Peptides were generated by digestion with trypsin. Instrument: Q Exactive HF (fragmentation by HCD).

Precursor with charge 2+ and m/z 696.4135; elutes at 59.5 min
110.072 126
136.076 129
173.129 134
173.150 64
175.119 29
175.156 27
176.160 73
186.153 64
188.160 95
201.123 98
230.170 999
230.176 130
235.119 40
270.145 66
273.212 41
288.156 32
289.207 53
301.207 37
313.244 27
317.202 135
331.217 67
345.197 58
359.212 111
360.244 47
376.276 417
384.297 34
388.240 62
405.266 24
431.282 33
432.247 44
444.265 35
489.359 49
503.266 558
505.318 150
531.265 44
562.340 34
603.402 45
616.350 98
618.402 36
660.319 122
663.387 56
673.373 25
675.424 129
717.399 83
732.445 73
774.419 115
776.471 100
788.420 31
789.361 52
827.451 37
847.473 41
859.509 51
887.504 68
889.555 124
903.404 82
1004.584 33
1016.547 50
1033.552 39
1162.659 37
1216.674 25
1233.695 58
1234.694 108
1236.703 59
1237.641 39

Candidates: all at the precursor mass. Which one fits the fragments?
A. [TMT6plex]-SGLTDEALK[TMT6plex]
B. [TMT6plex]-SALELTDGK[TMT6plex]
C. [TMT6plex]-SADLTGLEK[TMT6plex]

C, sequence [TMT6plex]-SADLTGLEK[TMT6plex]. Matched b and y ions per candidate: 4 for A, 5 for B and 15 for C.

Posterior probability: 0.99
Fragment matches: 230.17 [tag ion]; 289.21 [a_1+]; 317.20 [b_1+]; 360.24 [a_2+]; 376.28 [y_1+]; 388.24 [b_2+]; 503.27 [b_3+]; 505.32 [y_2+]; 616.35 [b_4+]; 618.40 [y_3+]; 675.42 [y_4+]; 717.40 [b_5+]; 774.42 [b_6+]; 776.47 [y_5+]; 859.51 [a_7+]; 887.50 [b_7+]; 889.56 [y_6+]; 1004.58 [y_7+]; 1016.55 [b_8+]